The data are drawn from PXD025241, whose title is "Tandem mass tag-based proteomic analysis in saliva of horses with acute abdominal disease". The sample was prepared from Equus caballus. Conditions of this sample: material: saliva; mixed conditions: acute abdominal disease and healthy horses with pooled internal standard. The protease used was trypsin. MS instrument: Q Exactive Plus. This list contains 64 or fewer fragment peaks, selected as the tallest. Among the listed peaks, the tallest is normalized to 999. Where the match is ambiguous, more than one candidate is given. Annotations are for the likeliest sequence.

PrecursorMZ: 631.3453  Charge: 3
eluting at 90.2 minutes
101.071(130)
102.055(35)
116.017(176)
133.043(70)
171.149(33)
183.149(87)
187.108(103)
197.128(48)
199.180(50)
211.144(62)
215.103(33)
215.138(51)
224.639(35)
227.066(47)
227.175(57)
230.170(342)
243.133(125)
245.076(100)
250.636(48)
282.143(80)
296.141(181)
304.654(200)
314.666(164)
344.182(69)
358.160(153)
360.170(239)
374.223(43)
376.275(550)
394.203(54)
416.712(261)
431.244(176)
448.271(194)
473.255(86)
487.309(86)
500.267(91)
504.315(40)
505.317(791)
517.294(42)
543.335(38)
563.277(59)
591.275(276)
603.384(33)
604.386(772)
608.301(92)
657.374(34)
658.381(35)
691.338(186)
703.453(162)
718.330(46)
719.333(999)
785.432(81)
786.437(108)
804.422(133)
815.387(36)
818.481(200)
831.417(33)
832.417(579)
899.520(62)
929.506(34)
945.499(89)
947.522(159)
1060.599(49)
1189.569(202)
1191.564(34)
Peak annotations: y1 +K[TMT6plex] 376.275, y2 +E 505.317, y3 +V 604.386, y4 +V 703.453, y5 +D 818.481, y6 +E 947.522, y7 +L 1060.599, b2 +[TMT6plex]-GS 374.223, b3 +G 431.244, b4 +C[Carbamidomethyl] 591.275, b5 +Q 719.333, b6 +L 832.417, b7 +L 945.499, b9 +ED 1189.569, y2-H2O 487.309, y6-H2O 929.506, b6-NH3 815.387, a4 563.277, a5 691.338, a6 804.422, internal DV-CO 187.108, internal LL-CO 199.180, internal DV 215.103, internal LE-CO 215.138, internal ED-H2O 227.066, internal LL 227.175, internal LE 243.133, internal ED 245.076, internal LED 358.160, Q immonium 101.071, E immonium 102.055, C(cam) immonium 133.043, intact tag 230.170
Putative IDs:
1) [TMT6plex]-GSGC[Carbamidomethyl]QLLEDVVEK[TMT6plex]: secure, 99%
Formula: C75[13C]8H140N18[15N]2O27S | Theoretical neutral mass: 1891.0127 Da | Precursor mass error: +0.7 ppm | Matched intensity: 71% | Cleavages seen: 11 of 12 | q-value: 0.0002 | Observed mass: 1891.014 Da | Specificity: one end was not made by the enzyme | Residues the ladder does not order: G1-S2